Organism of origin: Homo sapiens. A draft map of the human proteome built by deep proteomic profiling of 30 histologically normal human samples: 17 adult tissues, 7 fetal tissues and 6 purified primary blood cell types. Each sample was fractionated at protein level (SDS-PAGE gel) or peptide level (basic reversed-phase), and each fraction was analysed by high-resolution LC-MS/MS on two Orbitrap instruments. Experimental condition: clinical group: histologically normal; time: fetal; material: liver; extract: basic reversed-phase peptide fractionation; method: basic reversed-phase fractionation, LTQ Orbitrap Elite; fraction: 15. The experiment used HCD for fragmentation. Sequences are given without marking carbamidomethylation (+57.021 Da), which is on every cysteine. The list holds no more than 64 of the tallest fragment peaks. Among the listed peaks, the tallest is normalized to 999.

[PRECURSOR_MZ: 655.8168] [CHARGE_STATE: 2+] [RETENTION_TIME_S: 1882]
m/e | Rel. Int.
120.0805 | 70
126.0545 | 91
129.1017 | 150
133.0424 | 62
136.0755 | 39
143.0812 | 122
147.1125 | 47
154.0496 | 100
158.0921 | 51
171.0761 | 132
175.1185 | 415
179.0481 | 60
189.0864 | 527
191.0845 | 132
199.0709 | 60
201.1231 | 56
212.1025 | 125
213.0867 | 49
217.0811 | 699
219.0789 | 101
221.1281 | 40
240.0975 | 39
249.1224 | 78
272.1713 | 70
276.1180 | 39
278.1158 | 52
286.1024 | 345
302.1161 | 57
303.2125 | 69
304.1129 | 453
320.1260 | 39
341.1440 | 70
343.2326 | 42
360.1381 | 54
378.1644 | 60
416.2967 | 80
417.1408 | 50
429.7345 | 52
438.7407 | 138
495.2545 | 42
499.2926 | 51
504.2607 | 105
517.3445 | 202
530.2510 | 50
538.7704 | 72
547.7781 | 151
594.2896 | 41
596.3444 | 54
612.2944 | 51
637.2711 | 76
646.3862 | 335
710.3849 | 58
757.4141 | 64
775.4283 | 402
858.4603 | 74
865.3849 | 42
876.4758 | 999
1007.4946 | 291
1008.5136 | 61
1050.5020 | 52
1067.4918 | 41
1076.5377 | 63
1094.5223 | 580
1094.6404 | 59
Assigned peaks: y1 (175.1185), y2 (303.2125), y3 (416.2967), y4 (517.3445), y5 (646.3862), y6 (775.4283), y7 (876.4758), y7++ (438.7407), y8++ (504.2607), y9++ (547.7781), y10++ (612.2944), b2 (217.0811), b3 (304.1129), y1-NH3 (158.0921), y6-H2O (757.4141), y7-H2O (858.4603), y7-H2O++ (429.7345), y8-H2O++ (495.2545), y9-H2O (1076.5377), y9-H2O++ (538.7704), b2-H2O (199.0709), b3-H2O (286.1024), b4-H2O (417.1408), a2 (189.0864), a3 (276.1180), SM-CO internal (191.0845), SM internal (219.0789), SMT-H2O internal (302.1161), SMT internal (320.1260), TLK internal (343.2326), TEE internal (360.1381)
Peptide call: SESMTEETLKR
Reliability: 99%
Calculated monoisotopic mass: 1309.6184 Da
Mass error: +0.5 ppm
Bond coverage: 10 of 10
Source protein: Carbamoyl-phosphate synthase [ammonia], mitochondrial (CPS1, P31327)
Residues: 896-906
Organism: Homo sapiens
Residues the ladder does not order: none